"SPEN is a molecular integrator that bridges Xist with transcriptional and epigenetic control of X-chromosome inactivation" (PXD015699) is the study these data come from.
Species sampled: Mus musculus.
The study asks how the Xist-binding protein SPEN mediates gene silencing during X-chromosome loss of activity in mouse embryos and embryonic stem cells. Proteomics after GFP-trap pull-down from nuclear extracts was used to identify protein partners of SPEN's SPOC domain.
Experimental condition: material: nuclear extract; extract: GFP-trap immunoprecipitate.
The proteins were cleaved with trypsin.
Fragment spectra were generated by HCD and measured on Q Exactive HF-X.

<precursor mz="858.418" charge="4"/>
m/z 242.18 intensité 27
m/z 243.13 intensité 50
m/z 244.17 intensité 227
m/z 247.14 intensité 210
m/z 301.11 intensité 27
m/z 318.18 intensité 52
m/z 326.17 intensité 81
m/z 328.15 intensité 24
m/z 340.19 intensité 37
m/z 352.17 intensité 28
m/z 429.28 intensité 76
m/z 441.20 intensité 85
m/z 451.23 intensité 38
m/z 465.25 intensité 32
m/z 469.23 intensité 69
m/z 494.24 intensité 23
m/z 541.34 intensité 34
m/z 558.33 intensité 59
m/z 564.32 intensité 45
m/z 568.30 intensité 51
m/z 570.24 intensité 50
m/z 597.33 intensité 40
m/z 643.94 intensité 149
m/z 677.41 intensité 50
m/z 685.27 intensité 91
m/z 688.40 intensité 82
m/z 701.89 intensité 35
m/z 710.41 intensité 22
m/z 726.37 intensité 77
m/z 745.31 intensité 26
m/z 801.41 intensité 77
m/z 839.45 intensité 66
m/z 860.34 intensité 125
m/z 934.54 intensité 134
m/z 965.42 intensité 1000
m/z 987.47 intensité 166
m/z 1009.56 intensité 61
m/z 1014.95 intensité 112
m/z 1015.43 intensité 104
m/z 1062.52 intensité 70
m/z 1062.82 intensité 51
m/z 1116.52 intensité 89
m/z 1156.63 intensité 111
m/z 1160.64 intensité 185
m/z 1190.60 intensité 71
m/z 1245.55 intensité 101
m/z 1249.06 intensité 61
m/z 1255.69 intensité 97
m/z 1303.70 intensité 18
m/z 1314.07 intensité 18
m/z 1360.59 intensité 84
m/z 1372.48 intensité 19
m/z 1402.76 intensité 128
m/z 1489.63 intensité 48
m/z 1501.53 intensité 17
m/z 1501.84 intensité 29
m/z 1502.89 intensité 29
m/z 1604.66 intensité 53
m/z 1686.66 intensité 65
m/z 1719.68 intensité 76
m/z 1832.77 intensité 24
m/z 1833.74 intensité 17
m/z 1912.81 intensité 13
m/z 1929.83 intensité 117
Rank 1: VFFGLLKEPEIEVPLDDEDEEGENEEGKPK (99%)
Modified residues: none
Formula: C152H232N34O56
Matched intensity: 77%
Bond coverage: 18 of 29
Identified fragments: y2 (244.17); y4 (429.28); y5 (558.33); y7 (801.41); y9 (987.47); y9++ (494.24); y10 (1116.52); y11 (1245.55); y12 (1360.59); y13 (1489.63); y13++ (745.31); y14 (1604.66); y15 (1719.68); y15++ (860.34); y16 (1832.77); y17 (1929.83); y17++ (965.42); y17+++ (643.94); y18++ (1014.95); y22++ (1249.06); b2 (247.14); b5 (564.32); b8 (934.54); b10 (1160.64); b12 (1402.76); b12++ (701.89); b13 (1501.84); internal-LK (242.18); internal-EI (243.13); internal-GEN (301.11); internal-FGL (318.18); internal-EVP (326.17); internal-PEI (340.19); internal-FFG (352.17); internal-PLDD (441.20); internal-FFGL (465.25); internal-EPEI (469.23); internal-PEIEV (568.30); internal-PLDDED (685.27)